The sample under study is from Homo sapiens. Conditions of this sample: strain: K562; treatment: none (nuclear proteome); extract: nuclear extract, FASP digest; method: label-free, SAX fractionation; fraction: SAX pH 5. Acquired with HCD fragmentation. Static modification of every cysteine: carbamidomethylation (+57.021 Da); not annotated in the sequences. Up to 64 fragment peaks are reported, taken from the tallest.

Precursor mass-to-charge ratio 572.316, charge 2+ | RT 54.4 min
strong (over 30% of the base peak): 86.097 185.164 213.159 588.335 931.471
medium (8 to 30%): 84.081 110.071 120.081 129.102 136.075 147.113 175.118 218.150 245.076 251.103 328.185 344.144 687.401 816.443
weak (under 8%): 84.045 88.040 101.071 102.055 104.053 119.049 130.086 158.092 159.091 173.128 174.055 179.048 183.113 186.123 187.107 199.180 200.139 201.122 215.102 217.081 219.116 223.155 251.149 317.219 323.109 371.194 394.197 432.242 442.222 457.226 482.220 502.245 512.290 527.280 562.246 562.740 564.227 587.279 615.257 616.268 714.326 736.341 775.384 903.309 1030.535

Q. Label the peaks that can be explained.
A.
y(1) +K	147.113
y(2) +A	218.150
y(3) +V	317.219
y(4) +D	432.242
y(6) +GV	588.335
y(7) +V	687.401
y(8) +E	816.443
y(9) +D	931.471
y(10) +V	1030.535
b(2) +LV	213.159
b(3) +D	328.185
b(4) +E	457.226
y(1)-H2O	129.102
y(1)-NH3	130.086
y(2)-H2O	200.139
y(2)-NH3	201.122
a(2)	185.164
int VD-CO	187.107
int VD	215.102
int DE-CO	217.081
int DE	245.076
int VDE	344.144
int VGVD	371.194
imm(E-H2O)	84.045
imm(K-NH3)	84.081
imm(L/I)	86.097
imm(D)	88.040
imm(E)	102.055

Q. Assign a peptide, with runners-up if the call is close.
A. LVDEVGVDVAK
Conf.: 0.99
Could also be: nothing close

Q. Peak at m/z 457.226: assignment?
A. The peak at m/z 457.226 is the ion b(4), which here means the first 4 residues (LVDE), charge 1+.

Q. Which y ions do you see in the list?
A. y1, y2, y3, y4, y6, y7, y8, y9 and y10.

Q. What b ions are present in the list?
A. b2, b3 and b4.

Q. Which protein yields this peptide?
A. Trifunctional enzyme subunit alpha, mitochondrial (HADHA, P40939), residues 587 to 597.